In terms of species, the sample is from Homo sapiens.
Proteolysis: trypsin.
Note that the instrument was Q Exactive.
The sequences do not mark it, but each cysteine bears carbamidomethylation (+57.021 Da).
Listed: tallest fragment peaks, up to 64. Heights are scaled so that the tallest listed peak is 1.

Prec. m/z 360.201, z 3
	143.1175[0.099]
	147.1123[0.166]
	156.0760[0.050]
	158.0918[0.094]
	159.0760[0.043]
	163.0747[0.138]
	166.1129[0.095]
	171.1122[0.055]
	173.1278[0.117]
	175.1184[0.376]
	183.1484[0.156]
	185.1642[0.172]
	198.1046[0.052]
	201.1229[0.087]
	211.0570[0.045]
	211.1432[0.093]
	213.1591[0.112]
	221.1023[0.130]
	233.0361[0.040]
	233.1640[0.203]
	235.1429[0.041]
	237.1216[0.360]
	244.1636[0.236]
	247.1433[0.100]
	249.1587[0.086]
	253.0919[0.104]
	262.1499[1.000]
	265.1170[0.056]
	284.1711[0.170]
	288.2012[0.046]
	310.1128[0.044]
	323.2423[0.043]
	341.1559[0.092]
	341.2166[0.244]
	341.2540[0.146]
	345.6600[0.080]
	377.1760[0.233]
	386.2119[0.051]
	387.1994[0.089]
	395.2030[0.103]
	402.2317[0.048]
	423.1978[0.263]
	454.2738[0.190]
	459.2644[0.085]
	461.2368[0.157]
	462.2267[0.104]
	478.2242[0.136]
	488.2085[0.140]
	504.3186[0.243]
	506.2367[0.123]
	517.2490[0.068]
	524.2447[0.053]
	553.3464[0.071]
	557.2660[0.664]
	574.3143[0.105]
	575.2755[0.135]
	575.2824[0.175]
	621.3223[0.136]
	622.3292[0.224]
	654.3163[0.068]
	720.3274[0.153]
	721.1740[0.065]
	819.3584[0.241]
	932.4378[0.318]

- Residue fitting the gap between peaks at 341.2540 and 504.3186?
  Gap 163.0646: tyrosine (Y), residue mass 163.0633.

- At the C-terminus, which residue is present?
  Arginine (R)

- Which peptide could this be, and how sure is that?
  KVIYPTDSR (high)

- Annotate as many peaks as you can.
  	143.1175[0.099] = ?
	147.1123[0.166] = ?
	156.0760[0.050] = ?
	158.0918[0.094] = y1-NH3
	159.0760[0.043] = ?
	163.0747[0.138] = ?
	166.1129[0.095] = ?
	171.1122[0.055] = ?
	173.1278[0.117] = ?
	175.1184[0.376] = y1
	183.1484[0.156] = ?
	185.1642[0.172] = ?
	198.1046[0.052] = ?
	201.1229[0.087] = ?
	211.0570[0.045] = ?
	211.1432[0.093] = b2-NH3
	213.1591[0.112] = ?
	221.1023[0.130] = ?
	233.0361[0.040] = ?
	233.1640[0.203] = ?
	235.1429[0.041] = ?
	237.1216[0.360] = ?
	244.1636[0.236] = ?
	247.1433[0.100] = ?
	249.1587[0.086] = ?
	253.0919[0.104] = ?
	262.1499[1.000] = y2
	265.1170[0.056] = ?
	284.1711[0.170] = ?
	288.2012[0.046] = ?
	310.1128[0.044] = ?
	323.2423[0.043] = b3-H2O
	341.1559[0.092] = ?
	341.2166[0.244] = ?
	341.2540[0.146] = b3
	345.6600[0.080] = ?
	377.1760[0.233] = y3
	386.2119[0.051] = ?
	387.1994[0.089] = ?
	395.2030[0.103] = ?
	402.2317[0.048] = ?
	423.1978[0.263] = ?
	454.2738[0.190] = ?
	459.2644[0.085] = ?
	461.2368[0.157] = ?
	462.2267[0.104] = ?
	478.2242[0.136] = y4
	488.2085[0.140] = ?
	504.3186[0.243] = b4
	506.2367[0.123] = ?
	517.2490[0.068] = ?
	524.2447[0.053] = ?
	553.3464[0.071] = ?
	557.2660[0.664] = y5-H2O
	574.3143[0.105] = ?
	575.2755[0.135] = y5
	575.2824[0.175] = ?
	621.3223[0.136] = ?
	622.3292[0.224] = ?
	654.3163[0.068] = ?
	720.3274[0.153] = y6-H2O
	721.1740[0.065] = ?
	819.3584[0.241] = ?
	932.4378[0.318] = ?

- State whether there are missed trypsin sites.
  1, C-terminal to K1.